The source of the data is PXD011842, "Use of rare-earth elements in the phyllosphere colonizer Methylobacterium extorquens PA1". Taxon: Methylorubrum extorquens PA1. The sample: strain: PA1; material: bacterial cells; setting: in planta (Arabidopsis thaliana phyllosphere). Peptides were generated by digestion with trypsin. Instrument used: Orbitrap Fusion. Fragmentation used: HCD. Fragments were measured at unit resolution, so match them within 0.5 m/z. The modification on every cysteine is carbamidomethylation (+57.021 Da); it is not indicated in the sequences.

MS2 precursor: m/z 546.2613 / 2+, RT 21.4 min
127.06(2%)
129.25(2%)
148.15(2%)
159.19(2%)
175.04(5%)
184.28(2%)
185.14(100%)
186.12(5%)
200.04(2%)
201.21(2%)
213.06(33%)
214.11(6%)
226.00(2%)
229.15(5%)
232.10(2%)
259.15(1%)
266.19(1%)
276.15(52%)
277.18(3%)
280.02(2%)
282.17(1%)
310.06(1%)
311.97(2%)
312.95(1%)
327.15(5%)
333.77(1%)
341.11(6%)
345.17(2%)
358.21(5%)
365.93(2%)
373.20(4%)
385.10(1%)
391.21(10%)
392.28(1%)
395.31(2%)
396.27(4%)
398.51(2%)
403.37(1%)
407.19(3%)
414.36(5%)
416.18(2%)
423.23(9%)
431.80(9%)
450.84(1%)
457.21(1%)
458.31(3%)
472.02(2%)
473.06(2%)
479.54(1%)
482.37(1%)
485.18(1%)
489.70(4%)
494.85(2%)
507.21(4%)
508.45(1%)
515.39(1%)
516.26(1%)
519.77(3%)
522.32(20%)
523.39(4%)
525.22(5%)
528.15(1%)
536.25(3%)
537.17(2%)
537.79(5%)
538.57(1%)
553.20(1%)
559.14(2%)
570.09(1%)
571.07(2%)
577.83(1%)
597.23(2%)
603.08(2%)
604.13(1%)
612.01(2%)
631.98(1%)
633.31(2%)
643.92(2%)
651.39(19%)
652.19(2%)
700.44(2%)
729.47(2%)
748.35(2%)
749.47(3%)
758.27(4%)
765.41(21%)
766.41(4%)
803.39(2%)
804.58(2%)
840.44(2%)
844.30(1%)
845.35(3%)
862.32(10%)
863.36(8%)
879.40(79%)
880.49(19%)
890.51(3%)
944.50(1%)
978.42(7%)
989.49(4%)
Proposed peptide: LVNNEMDTR
ID confidence: very high
Alternatives: none found
Mods: none; Formula: C43H74N14O17S; Monoisotopic mass: 1090.5077 Da; Intensity explained: 68%; Bonds covered: 8 of 8; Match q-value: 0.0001
Ions assigned: 175.04 y1, 185.14 a2, 213.06 b2, 276.15 y2, 327.15 b3, 373.20 y3-H2O, 391.21 y3, 392.28 y3 M+1, 423.23 b4-H2O, 489.70 y8^2, 522.32 y4, 523.39 y4 M+1, 633.31 y5-H2O, 651.39 y5, 748.35 y6-NH3, 765.41 y6, 766.41 y6 M+1, 862.32 y7-NH3, 879.40 y7, 880.49 y7 M+1, 978.42 y8